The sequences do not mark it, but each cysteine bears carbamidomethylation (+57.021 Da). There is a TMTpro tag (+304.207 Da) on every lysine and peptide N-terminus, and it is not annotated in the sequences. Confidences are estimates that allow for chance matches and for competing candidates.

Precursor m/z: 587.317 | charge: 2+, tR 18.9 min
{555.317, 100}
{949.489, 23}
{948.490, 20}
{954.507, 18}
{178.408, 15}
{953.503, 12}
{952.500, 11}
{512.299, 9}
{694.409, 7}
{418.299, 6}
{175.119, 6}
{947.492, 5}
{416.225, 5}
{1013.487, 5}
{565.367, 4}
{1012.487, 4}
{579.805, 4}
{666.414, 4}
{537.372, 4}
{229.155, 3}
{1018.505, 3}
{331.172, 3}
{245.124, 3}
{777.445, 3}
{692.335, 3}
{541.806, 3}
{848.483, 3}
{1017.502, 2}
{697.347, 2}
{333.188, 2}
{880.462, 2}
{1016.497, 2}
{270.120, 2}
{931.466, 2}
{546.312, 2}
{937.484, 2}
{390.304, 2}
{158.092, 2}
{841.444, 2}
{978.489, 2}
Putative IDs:
1) LFEM[+15.9949]ASR	probable, 90%
Mods: oxidation on M4; Molecular formula: C45[13C]7H85N11[15N]2O15S; Calculated mass: 1172.6184 Da; Matched intensity: 50%; Bonds covered: 5 of 6; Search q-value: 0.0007; Protein: Ribosomal RNA processing protein 1 homolog A (RRP1, P56182); Protein positions: 307-313; Species: Homo sapiens; Observed mass: 1172.619 Da; Order taken from the database: A5-S6
Ions assigned: {"y1": 175.119, "y3": 333.188, "b1": 418.299, "b2": 565.367, "b3": 694.409, "b4": 841.444, "y1-NH3": 158.092, "y2-NH3": 245.124, "y4-CH4SO": 416.225, "y6-CH4SO": 692.335, "b4-CH4SO": 777.445, "b5-CH4SO": 848.483, "a1": 390.304, "a2": 537.372, "a3": 666.414, "precursor-CH4SO++": 555.317}

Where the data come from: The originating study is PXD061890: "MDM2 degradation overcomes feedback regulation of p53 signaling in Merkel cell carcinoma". The sample material stems from Homo sapiens. The proteins were cleaved with trypsin. MS2 spectra: HCD, acquired on Orbitrap Fusion Lumos.